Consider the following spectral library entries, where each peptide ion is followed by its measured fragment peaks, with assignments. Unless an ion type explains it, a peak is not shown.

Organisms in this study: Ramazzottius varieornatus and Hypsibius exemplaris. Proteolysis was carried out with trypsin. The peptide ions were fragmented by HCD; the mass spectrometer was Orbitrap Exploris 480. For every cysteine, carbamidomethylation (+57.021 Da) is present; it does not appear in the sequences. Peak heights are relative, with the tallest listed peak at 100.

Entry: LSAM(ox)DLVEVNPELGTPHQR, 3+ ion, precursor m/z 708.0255
173.128=25 <a2>;
183.113=17 <b2-H2O>;
199.107=14 <int TP>;
201.123=17 <b2>;
214.119=15 <int VN>;
227.103=43 <int PE>;
229.119=24 <int DL>;
254.149=19 <b3-H2O>;
263.068=11 <int M(ox)D>;
334.105=15 <int AM(ox)D>;
376.155=14 <int M(ox)DL>;
419.194=12 <b4>;
421.137=12 <int SAM(ox)D>;
517.773=19 <y9 2+>;
537.292=45 <y4>;
638.341=14 <y5>;
695.359=91 <y6>;
808.444=45 <y7>;
875.427=18 <b8>;
937.485=22 <y8>;
1034.539=100 <y9>;
1148.589=22 <y10>;
1149.597=24 <y10 M+1>
Confidence: very strong, 99%